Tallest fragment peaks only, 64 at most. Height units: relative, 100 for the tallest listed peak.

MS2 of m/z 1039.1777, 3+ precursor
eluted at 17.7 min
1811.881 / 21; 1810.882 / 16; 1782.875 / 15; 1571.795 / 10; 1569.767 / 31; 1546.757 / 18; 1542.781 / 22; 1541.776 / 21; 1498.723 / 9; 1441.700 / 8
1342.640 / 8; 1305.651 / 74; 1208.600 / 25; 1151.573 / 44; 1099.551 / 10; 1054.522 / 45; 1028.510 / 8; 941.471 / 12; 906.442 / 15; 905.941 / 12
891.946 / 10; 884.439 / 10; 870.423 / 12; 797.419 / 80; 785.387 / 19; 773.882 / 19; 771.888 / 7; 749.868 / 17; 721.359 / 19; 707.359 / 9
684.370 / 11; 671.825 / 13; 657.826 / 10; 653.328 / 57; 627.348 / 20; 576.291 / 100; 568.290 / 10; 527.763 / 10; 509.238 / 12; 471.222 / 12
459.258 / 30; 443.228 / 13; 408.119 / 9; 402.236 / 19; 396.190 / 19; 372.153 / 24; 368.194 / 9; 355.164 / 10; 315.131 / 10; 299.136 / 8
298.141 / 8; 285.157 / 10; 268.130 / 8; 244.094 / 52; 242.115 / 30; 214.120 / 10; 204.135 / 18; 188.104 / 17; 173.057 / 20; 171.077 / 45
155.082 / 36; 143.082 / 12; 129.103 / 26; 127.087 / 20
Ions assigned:
127.087  PG-CO internal
129.103  y1-H2O
143.082  AA internal
155.082  PG internal
171.077  P(ox)G internal
173.057  b2
204.135  y2
242.115  GAP(ox) internal
244.094  b3
268.130  GPP(ox) internal
285.157  GAVG internal
299.136  GAP(ox)G internal
315.131  b4
355.164  PP(ox)GS internal
372.153  b5
396.190  P(ox)GAPG internal
402.236  y4
443.228  a6
459.258  y5
471.222  b6
509.238  PGPP(ox)GS internal
527.763  y12^2+
576.291  y13^2+
627.348  y7
653.328  y15^2+
671.825  b15^2+
684.370  y8
721.359  b16^2+
749.868  b17^2+
773.882  y18^2+
785.387  b18^2+
797.419  y9
870.423  b20^2+
905.941  b21^2+
906.442  b21^2+ iso1
941.471  y11
1054.522  y12
1151.573  y13
1208.600  y14
1305.651  y15
1342.640  b15
1441.700  b16
1498.723  b17
1541.776  a18
1542.781  a18 iso1
1546.757  y18
1569.767  b18
1782.875  a21
1810.882  b21
1811.881  b21 iso1
Best candidate: DGAAGVKGDRGETGAVGAP(ox)GAPGPP(ox)GSP(ox)GPAGPTGK
Confidence in the match: 75%
Next best: something else (25%)
Neutral mass: 3114.511 Da

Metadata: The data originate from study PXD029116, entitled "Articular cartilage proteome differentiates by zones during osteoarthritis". Organism: Homo sapiens. Conditions of this sample: material: articular cartilage; extract: deep zone. The peptides result from digestion with trypsin. The data come from Q Exactive.